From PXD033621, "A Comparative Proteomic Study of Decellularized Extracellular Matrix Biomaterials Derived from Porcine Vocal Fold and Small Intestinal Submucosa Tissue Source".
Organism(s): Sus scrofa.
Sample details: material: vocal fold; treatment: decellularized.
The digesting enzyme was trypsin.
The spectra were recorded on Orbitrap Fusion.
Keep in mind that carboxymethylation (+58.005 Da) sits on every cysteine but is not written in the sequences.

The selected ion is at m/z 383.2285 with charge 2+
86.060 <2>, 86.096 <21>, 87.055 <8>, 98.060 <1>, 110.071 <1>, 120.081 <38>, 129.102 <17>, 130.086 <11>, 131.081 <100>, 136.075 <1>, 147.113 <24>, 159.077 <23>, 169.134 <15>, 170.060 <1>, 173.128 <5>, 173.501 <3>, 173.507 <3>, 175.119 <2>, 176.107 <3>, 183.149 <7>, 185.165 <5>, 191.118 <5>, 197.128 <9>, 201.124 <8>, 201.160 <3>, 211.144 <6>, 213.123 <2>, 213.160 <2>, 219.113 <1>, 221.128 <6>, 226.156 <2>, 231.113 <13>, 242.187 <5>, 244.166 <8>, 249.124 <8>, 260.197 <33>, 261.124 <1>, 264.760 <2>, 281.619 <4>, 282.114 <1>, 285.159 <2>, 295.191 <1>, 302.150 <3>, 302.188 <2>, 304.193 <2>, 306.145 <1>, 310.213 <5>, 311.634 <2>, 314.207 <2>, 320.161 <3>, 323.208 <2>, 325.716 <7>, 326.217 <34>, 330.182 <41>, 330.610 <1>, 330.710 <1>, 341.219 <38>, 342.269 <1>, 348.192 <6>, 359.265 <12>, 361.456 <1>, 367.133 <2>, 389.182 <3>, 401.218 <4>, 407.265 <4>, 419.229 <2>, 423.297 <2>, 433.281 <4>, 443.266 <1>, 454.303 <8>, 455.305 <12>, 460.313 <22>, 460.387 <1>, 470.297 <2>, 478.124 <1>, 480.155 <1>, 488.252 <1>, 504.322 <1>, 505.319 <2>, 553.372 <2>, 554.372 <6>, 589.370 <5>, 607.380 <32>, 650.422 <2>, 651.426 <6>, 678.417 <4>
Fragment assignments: 147.113 [y(1) +K] | 260.197 [y(2) +I] | 359.265 [y(3) +V] | 460.313 [y(4) +T] | 607.380 [y(5) +F] | 304.193 [y(5)^2+] | 678.417 [y(6) +A] | 159.077 [b(2) +SA] | 306.145 [b(3) +F] | 129.102 [y(1)-H2O] | 130.086 [y(1)-NH3] | 242.187 [y(2)-H2O] | 589.370 [y(5)-H2O] | 295.191 [y(5)-H2O^2+] | 330.710 [y(6)-H2O^2+] | 389.182 [b(4)-H2O] | 488.252 [b(5)-H2O] | 131.081 [a(2)] | 173.128 [internal-TV-CO] | 185.165 [internal-VI-CO] | 191.118 [internal-AF-CO] | 201.124 [internal-TV] | 213.160 [internal-VI] | 219.113 [internal-AF] | 221.128 [internal-FT-CO] | 231.113 [internal-FT-H2O] | 249.124 [internal-FT] | 302.150 [internal-AFT-H2O] | 314.207 [internal-TVI] | 320.161 [internal-AFT] | 330.182 [internal-FTV-H2O] | 348.192 [internal-FTV] | 419.229 [internal-AFTV] | 86.096 [L/I immonium] | 120.081 [F immonium]
Match: SAFTVIK (confidence 65%) / SAFTVLK (confidence 35%)
These differ only by I and L, which have the same mass.